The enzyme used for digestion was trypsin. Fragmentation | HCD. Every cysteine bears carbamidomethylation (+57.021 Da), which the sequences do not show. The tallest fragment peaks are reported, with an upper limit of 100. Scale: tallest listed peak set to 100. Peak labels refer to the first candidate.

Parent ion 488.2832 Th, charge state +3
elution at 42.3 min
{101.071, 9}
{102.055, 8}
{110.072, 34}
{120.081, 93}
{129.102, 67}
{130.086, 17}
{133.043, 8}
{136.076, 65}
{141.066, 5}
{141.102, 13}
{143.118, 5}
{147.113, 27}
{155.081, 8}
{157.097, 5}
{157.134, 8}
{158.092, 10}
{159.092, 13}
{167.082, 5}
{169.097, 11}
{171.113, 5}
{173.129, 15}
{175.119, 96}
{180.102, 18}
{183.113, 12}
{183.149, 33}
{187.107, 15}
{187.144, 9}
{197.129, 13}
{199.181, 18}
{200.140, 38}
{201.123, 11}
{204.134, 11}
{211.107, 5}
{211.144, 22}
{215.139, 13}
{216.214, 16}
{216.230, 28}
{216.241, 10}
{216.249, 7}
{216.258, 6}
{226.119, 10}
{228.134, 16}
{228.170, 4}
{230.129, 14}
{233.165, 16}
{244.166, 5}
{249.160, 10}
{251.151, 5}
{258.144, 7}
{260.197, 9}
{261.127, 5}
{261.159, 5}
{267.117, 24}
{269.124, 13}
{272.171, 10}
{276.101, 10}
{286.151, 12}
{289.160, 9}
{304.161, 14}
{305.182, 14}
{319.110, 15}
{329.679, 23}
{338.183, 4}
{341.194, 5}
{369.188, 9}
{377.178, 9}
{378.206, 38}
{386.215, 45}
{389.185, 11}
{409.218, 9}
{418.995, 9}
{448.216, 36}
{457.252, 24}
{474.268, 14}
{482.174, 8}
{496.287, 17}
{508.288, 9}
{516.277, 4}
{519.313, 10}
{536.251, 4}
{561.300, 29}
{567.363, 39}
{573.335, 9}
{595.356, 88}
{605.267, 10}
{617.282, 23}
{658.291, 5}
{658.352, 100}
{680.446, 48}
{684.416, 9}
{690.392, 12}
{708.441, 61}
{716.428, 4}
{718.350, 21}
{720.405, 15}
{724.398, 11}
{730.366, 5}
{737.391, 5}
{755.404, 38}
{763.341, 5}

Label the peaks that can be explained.
y1 +R 175.119 | y3 +SD 377.178 | y4 +A 448.216 | y5 +I 561.300 | y6 +P 658.352 | y6²⁺ 329.679 | y7 +P 755.404 | y7²⁺ 378.206 | b2 +ER 286.151 | b4 +PL 496.287 | b5 +V 595.356 | b6 +I 708.441 | y1-NH3 158.092 | y7-H2O 737.391 | b2-NH3 269.124 | a1 102.055 | a5 567.363 | a6 680.446

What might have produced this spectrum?
ERPLVIPPIASDR
Confidence in the match: high

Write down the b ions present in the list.
b2, b4, b5 and b6.

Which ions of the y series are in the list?
y1, y3, y4, y5, y6 and y7.

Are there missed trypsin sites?
No.